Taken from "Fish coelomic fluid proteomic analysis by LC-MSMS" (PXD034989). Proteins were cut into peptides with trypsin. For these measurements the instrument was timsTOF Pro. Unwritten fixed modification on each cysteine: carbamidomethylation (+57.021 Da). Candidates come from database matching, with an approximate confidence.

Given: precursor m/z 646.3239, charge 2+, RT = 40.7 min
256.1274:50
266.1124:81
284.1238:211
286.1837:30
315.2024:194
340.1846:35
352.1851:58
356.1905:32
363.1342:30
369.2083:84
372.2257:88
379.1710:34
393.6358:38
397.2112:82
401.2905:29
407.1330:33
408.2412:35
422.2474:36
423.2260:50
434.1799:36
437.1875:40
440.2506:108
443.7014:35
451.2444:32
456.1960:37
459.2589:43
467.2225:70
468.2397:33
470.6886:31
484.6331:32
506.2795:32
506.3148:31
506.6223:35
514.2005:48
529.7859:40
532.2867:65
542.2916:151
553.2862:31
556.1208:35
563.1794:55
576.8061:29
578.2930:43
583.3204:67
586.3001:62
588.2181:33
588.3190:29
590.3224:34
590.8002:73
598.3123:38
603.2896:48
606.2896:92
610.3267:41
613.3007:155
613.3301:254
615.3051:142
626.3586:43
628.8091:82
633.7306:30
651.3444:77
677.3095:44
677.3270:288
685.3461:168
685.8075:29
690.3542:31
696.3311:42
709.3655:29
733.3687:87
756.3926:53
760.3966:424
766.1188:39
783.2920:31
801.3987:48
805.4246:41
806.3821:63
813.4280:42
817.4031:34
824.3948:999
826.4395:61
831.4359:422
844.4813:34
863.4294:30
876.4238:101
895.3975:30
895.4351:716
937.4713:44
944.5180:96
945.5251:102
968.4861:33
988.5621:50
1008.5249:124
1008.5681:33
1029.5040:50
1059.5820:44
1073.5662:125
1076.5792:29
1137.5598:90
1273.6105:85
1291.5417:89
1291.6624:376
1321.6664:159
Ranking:
1. GPELAFAM[Oxidation]SGPAK: very strong
Modifications: oxidation on M8 | Molecular formula: C57H90N14O18S | Precursor mass error: +4.2 ppm
Fragment matches: 256.1274: a3, 266.1124: b3-H2O, 284.1238: b3, 315.2024: y3, 340.1846: internal PEL, 363.1342: internal AM[Oxidation]SG, 372.2257: y4, 397.2112: b4, 437.1875: internal AFAM[Oxidation], 440.2506: a5, 459.2589: y5, 468.2397: b5, 542.2916: y6-CH4SO, 606.2896: y6, 613.3301: y7-CH4SO, 615.3051: b6, 677.3270: y7, 760.3966: y8-CH4SO, 806.3821: y8-H2O, 824.3948: y8, 831.4359: y9-CH4SO, 895.4351: y9, 944.5180: y10-CH4SO, 945.5251: y10-CH4SO M+1, 1008.5249: y10, 1073.5662: y11-CH4SO, 1137.5598: y11